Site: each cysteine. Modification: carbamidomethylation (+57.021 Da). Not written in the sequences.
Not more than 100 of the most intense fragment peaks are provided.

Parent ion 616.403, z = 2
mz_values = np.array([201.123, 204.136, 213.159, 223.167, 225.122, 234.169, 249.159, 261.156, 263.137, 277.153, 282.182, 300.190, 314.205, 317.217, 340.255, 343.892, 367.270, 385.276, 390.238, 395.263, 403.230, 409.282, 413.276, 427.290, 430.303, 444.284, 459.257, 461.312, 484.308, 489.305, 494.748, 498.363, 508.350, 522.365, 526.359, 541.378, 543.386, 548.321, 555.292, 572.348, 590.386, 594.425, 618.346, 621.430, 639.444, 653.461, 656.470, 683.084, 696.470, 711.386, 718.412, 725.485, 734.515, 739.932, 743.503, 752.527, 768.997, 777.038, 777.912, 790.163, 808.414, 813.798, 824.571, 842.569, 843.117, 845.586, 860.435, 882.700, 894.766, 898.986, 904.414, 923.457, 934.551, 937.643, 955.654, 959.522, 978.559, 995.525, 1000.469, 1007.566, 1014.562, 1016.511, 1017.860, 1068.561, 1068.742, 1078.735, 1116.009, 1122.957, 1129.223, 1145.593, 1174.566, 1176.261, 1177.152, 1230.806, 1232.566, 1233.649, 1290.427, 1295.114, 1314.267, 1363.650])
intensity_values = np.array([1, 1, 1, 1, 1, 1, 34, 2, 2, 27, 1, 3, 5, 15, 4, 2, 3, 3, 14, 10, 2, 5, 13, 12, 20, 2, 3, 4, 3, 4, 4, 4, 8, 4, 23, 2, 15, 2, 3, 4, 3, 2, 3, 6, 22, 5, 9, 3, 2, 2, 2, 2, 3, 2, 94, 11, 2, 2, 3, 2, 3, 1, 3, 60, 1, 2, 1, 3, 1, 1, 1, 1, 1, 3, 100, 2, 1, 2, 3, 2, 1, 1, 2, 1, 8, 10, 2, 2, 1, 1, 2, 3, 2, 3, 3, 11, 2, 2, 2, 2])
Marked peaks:
m/z 204.136: y2 +GK
m/z 317.217: y3 +L
m/z 430.303: y4 +L
m/z 543.386: y5 +I
m/z 656.470: y6 +L
m/z 743.503: y7 +S
m/z 842.569: y8 +V
m/z 955.654: y9 +L
m/z 1068.742: y10 +I
m/z 277.153: b2 +YI
m/z 390.238: b3 +L
m/z 489.305: b4 +V
m/z 300.190: y3-NH3
m/z 413.276: y4-NH3
m/z 526.359: y5-NH3
m/z 639.444: y6-NH3
m/z 725.485: y7-H2O
m/z 937.643: y9-H2O
m/z 249.159: a2
m/z 461.312: a4
m/z 201.123: internal SL
m/z 213.159: internal LV
m/z 314.205: internal SLI
m/z 427.290: internal SLIL
Suggested sequence: YILVSLILLGK 0.99
Modifications: none
Molecular formula: C61H106N12O14
Calculated mass: 1230.7951 Da
Bonds covered: 9 of 10
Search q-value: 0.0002
Measured neutral mass: 1230.791 Da

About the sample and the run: Sample species: Mus musculus. Conditions of this sample: treatment: proximity-dependent biotinylation of Lima1 interactors; extract: anti-biotin antibody enrichment of biotinylated peptides. Protein cleavage by trypsin. Data were collected on timsTOF Pro. The peak lists were processed by MaxQuant, which moves fragments of known charge to their 1+ m/z.